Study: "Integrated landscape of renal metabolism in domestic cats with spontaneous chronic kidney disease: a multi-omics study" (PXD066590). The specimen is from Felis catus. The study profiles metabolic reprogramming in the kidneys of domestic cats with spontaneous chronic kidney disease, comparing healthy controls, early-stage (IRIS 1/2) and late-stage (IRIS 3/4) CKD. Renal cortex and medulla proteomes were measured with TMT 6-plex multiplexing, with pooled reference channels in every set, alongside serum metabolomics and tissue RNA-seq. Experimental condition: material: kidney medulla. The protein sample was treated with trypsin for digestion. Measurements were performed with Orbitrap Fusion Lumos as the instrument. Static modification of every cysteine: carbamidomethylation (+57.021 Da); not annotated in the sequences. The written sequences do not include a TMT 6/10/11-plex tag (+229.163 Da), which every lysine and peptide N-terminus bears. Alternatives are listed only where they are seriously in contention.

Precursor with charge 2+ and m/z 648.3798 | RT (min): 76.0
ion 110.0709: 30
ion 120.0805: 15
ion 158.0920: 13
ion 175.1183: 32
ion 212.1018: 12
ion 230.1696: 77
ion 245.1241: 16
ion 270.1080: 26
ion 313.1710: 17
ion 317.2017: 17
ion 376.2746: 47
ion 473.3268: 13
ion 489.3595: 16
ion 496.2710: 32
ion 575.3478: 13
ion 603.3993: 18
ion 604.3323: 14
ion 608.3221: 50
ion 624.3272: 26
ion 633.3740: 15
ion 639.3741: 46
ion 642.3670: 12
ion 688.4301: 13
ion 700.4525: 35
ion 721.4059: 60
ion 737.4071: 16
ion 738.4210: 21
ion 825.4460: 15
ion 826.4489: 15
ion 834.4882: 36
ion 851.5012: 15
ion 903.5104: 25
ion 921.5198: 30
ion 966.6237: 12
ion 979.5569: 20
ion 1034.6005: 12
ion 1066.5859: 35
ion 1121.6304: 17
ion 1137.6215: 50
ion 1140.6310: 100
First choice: SQYILSISR
Confidence in the match: confident, 99%
Alternatives: none in contention
PTMs: only the fixed ones; Theoretical neutral mass: 1294.7448 Da; Precursor mass error: +0.2 ppm; Share of listed intensity explained: 45%; Cleavages seen: 8 of 8; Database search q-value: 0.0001; Protein match: Kynurenine 3-monooxygenase (KMO, A0ABI7WF44); Species: Felis catus; Precursor neutral mass: 1294.745 Da
Fragment annotation:
175.1183 y1
575.3478 y5
688.4301 y6
851.5012 y7
979.5569 y8
317.2017 b1
608.3221 b3
721.4059 b4
834.4882 b5
921.5198 b6
1034.6005 b7
1121.6304 b8
158.0920 y1-NH3
245.1241 y2-NH3
903.5104 b6-H2O
639.3741 precursor-H2O²⁺
230.1696 tag ion
Likely also present: EHQISPGDFPNLK, charge 3, m/z 647.36; its peaks: y1 376.2746, y2 489.3595, b2 496.2710, y3 603.3993, b3 624.3272, y4 700.4525, b4 737.4071